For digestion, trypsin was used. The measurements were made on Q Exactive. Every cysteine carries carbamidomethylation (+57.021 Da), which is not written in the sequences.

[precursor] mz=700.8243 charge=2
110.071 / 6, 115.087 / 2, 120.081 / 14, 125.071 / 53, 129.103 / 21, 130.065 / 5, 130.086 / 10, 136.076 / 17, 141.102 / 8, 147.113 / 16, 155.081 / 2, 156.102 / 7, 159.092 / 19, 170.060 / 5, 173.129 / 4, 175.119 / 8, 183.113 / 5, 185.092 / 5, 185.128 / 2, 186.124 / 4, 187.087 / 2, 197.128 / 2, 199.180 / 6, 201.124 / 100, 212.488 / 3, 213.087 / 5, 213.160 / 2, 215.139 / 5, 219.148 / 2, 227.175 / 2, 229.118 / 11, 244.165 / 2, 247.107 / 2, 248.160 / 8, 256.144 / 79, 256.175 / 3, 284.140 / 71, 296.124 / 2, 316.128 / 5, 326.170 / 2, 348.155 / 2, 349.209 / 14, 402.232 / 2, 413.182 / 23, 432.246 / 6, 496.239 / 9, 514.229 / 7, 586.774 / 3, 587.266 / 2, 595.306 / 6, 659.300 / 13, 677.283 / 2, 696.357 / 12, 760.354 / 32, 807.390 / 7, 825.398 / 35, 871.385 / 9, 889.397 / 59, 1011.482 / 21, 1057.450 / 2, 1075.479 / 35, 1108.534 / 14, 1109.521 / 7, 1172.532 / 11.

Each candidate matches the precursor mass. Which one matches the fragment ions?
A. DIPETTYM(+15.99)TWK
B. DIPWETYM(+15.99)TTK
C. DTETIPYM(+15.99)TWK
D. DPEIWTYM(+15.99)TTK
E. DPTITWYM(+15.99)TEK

It is B, DIPWETYM(+15.99)TTK. Matches among the b and y ions: 6 for A, 12 for B, 1 for C, 7 for D and 2 for E.

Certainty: 99%
Annotated peaks:
y1-H2O: 129.103
y1-NH3: 130.086
immonium Y: 136.076
y1: 147.113
immonium W: 159.092
a2: 201.124
b2: 229.118
y2: 248.160
internal-PW-CO: 256.144
internal-PW: 284.140
internal-WE: 316.128
b3: 326.170
y3: 349.209
internal-PWE: 413.182
y4-CH4SO: 432.246
y4: 496.239
internal-PWET: 514.229
y9++: 586.774
y5-CH4SO: 595.306
y5: 659.300
y6-CH4SO: 696.357
y6: 760.354
y7-CH4SO: 825.398
y7-H2O: 871.385
y7: 889.397
y8-CH4SO: 1011.482
y8-H2O: 1057.450
y8: 1075.479
y9-CH4SO: 1108.534
y9: 1172.532